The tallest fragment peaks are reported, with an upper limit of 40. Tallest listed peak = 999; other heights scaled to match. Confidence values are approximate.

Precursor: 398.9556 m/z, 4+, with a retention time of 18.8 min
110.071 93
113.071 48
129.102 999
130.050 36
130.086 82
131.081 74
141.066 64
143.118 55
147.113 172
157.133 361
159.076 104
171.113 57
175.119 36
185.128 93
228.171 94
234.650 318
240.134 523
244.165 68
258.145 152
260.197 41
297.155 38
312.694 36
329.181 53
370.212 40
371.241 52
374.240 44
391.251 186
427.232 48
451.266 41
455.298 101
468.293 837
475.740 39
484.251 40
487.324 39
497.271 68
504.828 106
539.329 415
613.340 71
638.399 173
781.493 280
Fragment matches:
m/z 129.102: y1-H2O+
m/z 240.134: a3+
m/z 147.113: y1+
m/z 110.071: imm. H
m/z 130.086: y1-NH3+
m/z 497.271: b5+
m/z 244.165: y4++
m/z 141.066: a2+
m/z 427.232: y7++
m/z 374.240: y3+
m/z 260.197: y2+
m/z 484.251: y8++
m/z 370.212: y6++
m/z 475.740: y8-NH3++
m/z 487.324: y4+
m/z 312.694: y5++
Likeliest peptide: (pyro)-EGVKTENNDHINLK
ID confidence: medium, 70%

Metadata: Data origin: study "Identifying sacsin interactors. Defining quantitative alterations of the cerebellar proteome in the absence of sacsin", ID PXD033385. Organisms in this study: Homo sapiens and Mus musculus. Mouse cerebellum lysed in 8 M urea, in-solution trypsin digestion, label-free nLC-ESI-MS/MS on Orbitrap Exploris 480; sacsin immunoprecipitation eluates from differentiated SH-SY5Y cells analysed on Q Exactive HF. Digested with trypsin. The peptide ions were fragmented by HCD.